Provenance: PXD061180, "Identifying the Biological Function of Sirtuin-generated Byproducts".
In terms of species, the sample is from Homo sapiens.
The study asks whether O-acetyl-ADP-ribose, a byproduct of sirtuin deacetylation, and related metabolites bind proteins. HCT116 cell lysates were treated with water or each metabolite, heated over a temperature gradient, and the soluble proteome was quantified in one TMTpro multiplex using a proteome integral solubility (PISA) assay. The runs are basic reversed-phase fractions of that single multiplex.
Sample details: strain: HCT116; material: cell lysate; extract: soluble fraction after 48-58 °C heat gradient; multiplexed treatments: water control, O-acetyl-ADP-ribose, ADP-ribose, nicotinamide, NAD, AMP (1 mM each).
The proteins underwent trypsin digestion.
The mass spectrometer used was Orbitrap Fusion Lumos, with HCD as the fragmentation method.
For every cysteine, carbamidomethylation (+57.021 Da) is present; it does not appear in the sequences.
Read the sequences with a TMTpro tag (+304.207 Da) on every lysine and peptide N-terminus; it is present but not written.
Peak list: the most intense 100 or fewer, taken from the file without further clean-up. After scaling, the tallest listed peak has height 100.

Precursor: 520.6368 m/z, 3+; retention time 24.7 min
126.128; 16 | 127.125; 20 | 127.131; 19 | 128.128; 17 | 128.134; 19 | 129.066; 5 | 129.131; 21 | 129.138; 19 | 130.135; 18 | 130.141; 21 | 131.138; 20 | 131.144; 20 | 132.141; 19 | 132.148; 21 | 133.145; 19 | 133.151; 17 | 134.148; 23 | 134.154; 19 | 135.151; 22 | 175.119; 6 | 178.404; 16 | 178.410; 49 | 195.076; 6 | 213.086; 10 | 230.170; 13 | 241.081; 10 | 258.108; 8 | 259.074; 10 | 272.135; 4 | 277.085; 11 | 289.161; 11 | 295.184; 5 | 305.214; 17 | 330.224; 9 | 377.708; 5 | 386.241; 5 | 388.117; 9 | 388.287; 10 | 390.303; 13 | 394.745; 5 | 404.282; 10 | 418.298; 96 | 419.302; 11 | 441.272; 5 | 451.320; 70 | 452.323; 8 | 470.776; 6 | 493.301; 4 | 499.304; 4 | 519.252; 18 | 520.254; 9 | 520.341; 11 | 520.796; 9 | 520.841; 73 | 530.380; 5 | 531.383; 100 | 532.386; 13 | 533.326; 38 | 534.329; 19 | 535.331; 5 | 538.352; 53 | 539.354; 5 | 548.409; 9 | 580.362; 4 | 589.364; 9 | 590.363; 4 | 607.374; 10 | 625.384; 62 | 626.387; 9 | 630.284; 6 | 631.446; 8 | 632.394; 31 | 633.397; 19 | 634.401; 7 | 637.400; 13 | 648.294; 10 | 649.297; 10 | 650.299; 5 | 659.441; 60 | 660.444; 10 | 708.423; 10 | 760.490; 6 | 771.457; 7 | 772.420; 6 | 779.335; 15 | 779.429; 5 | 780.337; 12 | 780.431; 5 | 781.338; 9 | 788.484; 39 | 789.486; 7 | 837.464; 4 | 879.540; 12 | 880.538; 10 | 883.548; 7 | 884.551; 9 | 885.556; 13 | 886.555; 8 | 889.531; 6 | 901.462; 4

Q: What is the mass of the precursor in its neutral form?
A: Applying (m/z − 1.00728) × 3 yields 1558.889 Da.

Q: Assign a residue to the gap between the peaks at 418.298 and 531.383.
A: A residue mass of 113.084, that of leucine or isoleucine (L/I), matches the observed gap of 113.085.

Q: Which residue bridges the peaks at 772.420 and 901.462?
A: Taking the difference yields 129.042, in agreement with glutamate (E), residue mass 129.043.

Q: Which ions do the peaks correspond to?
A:
y1: 451.320
y2: 538.352
y3: 625.384
y4: 772.420
y5: 901.462
b1: 418.298
b2: 531.383
b3: 659.441
b4: 788.484
y2-H2O: 520.341
y3-H2O: 607.374
y4-CH4SO: 708.423
y4-H2O++: 377.708
y5-CH4SO: 837.464
b4-NH3: 771.457
a1: 390.303
a3: 631.446
a4: 760.490
p-CH4SO+++: 499.304
int QE: 258.108
int EM[Oxidation]-H2O: 259.074
int EM[Oxidation]: 277.085
tag ion: 305.214
reporter: 126.128
reporter: 127.125
reporter: 127.131
reporter: 128.128
reporter: 128.134
reporter: 129.131
reporter: 129.138
reporter: 130.135
reporter: 130.141
reporter: 131.138
reporter: 131.144
reporter: 132.141
reporter: 132.148
reporter: 133.145
reporter: 133.151
reporter: 134.148
reporter: 134.154
reporter: 135.151
b1 isotope: 419.302
y1 isotope: 452.323
b2 isotope: 532.386
y2 isotope: 539.354
y3 isotope: 626.387
b3 isotope: 660.444
b4 isotope: 789.486

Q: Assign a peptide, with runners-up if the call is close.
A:
#1 LLQEM[Oxidation]SSK: confident

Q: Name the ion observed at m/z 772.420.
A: That's y4 at m/z 772.420, in other words the last 4 residues (MSSK), charge 1+.